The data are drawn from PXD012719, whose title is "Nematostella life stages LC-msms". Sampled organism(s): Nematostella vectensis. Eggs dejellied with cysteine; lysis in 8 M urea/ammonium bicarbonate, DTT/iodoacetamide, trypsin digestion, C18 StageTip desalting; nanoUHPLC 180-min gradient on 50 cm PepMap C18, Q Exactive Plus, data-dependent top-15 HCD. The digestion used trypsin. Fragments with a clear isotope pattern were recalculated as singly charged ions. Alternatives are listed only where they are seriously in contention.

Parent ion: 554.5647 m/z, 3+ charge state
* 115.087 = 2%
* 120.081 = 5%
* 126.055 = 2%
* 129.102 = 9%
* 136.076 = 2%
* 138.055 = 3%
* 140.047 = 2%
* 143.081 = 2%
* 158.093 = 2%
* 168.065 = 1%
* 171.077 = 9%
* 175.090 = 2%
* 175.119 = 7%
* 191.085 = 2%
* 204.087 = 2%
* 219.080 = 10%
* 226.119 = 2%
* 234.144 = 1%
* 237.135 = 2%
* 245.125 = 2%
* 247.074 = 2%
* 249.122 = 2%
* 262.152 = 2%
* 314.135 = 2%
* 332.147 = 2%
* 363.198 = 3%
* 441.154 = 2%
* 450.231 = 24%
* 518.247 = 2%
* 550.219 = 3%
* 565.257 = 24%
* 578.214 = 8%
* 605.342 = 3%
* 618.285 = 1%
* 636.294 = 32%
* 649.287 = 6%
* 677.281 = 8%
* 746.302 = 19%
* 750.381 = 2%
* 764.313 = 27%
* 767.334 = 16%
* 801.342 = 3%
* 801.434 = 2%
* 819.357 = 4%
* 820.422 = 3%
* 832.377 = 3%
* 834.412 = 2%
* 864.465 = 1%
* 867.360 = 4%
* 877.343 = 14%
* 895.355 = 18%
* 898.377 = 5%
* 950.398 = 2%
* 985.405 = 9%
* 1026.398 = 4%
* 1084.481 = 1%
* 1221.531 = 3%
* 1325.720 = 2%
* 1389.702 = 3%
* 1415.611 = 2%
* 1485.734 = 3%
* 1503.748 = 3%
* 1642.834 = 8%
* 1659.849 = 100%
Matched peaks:
mz,ion
175.119,y1
262.152,y2
363.198,y3
450.231,y4
565.257,y5
636.294,y6
767.334,y7
898.377,y8
985.405,y9
1084.481,y10
1221.531,y11
1415.611,y13
247.074,b2
441.154,b4
578.214,b5
677.281,b6
764.313,b7
895.355,b8
1026.398,b9
158.093,y1-NH3
245.125,y2-NH3
618.285,y6-H2O
746.302,b7-H2O
877.343,b8-H2O
219.080,a2
550.219,a5
649.287,a6
867.360,a8
237.135,int(HV)
332.147,int(GHH)
Match: DMGHHVSMMADSTSR
P(correct): 0.99
Mods: none | Molecular formula: C64H104N22O24S3 | Calculated mass: 1660.6756 Da | Intensity explained: 57% | Bond coverage: 12 of 14 | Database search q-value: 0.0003 | Source protein: H(+)-transporting two-sector ATPase (NEMVEDRAFT_v1g246966, A7SRN1) | Stretches of unproven order: D1-M2, G3-H4